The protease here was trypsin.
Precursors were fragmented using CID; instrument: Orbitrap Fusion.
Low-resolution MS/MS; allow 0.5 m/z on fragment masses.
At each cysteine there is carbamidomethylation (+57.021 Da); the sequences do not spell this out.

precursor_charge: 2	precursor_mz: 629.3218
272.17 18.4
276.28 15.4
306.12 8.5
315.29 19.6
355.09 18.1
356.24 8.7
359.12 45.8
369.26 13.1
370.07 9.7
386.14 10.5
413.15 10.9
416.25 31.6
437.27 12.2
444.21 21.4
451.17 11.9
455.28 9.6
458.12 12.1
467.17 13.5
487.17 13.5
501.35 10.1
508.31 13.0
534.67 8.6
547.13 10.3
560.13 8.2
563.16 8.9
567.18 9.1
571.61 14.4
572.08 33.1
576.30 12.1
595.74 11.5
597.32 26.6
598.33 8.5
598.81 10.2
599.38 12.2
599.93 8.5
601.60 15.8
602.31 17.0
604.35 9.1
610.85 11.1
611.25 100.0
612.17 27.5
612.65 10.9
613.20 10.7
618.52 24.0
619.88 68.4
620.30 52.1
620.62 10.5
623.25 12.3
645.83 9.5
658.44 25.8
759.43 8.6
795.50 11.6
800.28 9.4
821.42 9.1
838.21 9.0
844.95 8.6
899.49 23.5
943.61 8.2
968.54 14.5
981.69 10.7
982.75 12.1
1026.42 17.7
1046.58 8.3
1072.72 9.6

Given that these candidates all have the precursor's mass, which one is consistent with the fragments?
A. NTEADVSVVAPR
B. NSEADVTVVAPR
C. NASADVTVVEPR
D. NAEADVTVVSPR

D, peptide NAEADVTVVSPR. Count the b and y ions that match: 3 for A, 2 for B, 5 for C and 13 for D.

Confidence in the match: 99%
Fragment matches: 272.17 [y2] | 315.29 [b3] | 359.12 [y3] | 369.26 [b4-NH3] | 386.14 [b4] | 501.35 [b5] | 619.88 [p-H2O²⁺] | 658.44 [y6] | 899.49 [b9] | 943.61 [y9] | 968.54 [b10-H2O] | 1072.72 [y10]